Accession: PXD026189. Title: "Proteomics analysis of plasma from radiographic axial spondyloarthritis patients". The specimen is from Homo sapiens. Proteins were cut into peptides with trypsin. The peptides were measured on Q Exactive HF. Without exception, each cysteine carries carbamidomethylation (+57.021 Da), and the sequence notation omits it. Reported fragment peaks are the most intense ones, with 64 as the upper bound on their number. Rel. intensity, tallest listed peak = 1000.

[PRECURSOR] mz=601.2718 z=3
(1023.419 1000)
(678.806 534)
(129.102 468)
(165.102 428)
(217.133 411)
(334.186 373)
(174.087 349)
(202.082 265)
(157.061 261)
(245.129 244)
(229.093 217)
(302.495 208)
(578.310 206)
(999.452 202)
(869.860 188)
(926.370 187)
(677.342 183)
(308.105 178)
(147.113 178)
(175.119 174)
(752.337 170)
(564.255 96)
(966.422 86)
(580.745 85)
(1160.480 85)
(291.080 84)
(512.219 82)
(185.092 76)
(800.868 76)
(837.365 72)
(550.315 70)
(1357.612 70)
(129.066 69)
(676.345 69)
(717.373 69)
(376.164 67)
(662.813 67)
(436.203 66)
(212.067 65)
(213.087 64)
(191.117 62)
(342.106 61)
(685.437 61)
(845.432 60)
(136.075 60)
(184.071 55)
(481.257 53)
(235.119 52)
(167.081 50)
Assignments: 1023.42 y_9, 678.81 y_12^2, 129.10 y_1-18, 334.19 internal-PVH, 174.09 a_2, 202.08 b_2, 578.31 internal-PFPVH, 926.37 y_8, 147.11 y_1, 752.34 y_13^2, 580.75 y_10^2, 1160.48 y_10, 512.22 y_9^2, 800.87 y_14^2, 184.07 b_2-18, 481.26 internal-FPVH
Candidates:
  NSPFPVHPGTAECCTK - fairly confident
Formula: C76H116N22O25S2
Monoisotopic mass: 1800.7923 Da
Error: +0.7 ppm
Backbone bonds with an ion: 7 of 15
Protein match: Vitamin D-binding protein (GC, P02774)
Position in protein: 99-114
Taxon: Homo sapiens
Specificity: one end was not made by the enzyme
Residues the ladder does not order: N1-S2, P5-V6, G9-T15